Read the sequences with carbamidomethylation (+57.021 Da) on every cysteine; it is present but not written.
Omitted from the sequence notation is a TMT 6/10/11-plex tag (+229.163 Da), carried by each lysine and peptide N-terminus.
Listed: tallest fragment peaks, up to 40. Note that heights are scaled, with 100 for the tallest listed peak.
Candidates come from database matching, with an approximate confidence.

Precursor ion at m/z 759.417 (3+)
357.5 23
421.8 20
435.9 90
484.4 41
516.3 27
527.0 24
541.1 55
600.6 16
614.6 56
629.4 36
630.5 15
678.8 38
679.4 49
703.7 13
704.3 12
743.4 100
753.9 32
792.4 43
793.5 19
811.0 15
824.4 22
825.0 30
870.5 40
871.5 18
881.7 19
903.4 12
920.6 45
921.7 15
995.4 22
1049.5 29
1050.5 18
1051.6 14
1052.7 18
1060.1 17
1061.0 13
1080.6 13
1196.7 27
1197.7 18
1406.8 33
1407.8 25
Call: RQNLEPLFEQYINNLR
How sure: 99%
Other possibilities: n/a
Formula: C99[13C]4H163N28[15N]O29 | Calculated monoisotopic mass: 2275.2276 Da | Bonds covered: 9 of 15 | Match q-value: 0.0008
Marked peaks:
m/z 516.3: y4
m/z 629.4: y5
m/z 792.4: y6
m/z 920.6: y7
m/z 1049.5: y8
m/z 1196.7: y9
m/z 1406.8: y11
m/z 703.7: y11(2+)
m/z 870.5: b5
m/z 435.9: b5(2+)
m/z 484.4: b6(2+)
m/z 1080.6: b7
m/z 541.1: b7(2+)
m/z 614.6: b8(2+)
m/z 678.8: b9(2+)
m/z 824.4: b11(2+)
m/z 995.4: b14(2+)
m/z 903.4: y7-NH3
m/z 1052.7: a7
m/z 630.5: y5 M+1
m/z 793.5: y6 M+1
m/z 871.5: b5 M+1
m/z 921.7: y7 M+1
m/z 1050.5: y8 M+1
m/z 1197.7: y9 M+1
m/z 1407.8: y11 M+1

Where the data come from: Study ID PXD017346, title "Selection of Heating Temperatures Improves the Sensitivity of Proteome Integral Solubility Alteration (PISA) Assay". Organism of origin: Homo sapiens. Sample conditions: material: cell line lysate. Cleavage enzyme: trypsin. Recorded with CID fragmentation (instrument: Orbitrap Fusion). MS2 resolution: low (0.5 m/z tolerance).